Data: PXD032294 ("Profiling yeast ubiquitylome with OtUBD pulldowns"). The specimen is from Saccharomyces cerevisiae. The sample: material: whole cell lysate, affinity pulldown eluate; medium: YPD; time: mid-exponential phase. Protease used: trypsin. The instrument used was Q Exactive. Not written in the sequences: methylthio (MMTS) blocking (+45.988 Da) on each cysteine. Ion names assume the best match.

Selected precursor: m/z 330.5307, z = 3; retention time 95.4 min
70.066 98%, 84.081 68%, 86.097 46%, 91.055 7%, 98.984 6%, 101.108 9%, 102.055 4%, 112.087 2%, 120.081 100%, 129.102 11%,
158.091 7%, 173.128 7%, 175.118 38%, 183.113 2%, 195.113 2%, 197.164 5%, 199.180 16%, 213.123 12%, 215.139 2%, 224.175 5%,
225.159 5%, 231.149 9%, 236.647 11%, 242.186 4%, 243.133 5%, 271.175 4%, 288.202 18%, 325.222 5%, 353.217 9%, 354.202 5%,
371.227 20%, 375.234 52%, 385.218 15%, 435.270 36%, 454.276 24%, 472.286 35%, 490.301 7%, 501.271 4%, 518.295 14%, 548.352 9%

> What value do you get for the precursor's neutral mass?
(m/z − 1.00728) × 3 = 988.570 Da.

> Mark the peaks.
{"70.066": "immonium P", "84.081": "immonium K-17", "86.097": "immonium L/I", "101.108": "a1", "102.055": "immonium E", "112.087": "immonium R-17", "120.081": "immonium F", "158.091": "y1-17", "175.118": "y1", "215.139": "internal IE-28", "224.175": "b2-18", "225.159": "b2-17", "236.647": "y4^2", "242.186": "b2", "243.133": "internal IE", "271.175": "y2-17", "288.202": "y2", "353.217": "b3-18", "354.202": "b3-17", "371.227": "b3", "375.234": "y3", "454.276": "y4-18", "472.286": "y4", "490.301": "a4", "501.271": "b4-17", "518.295": "b4"}

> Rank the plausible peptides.
1. KIEFPSLR (very strong, 99%)

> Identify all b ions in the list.
b2, b3 and b4.

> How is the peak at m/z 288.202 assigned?
The signal at m/z 288.202 corresponds to y2, namely the last 2 residues (LR), charge 1+.

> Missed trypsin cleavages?
Missed sites: 1, after K1.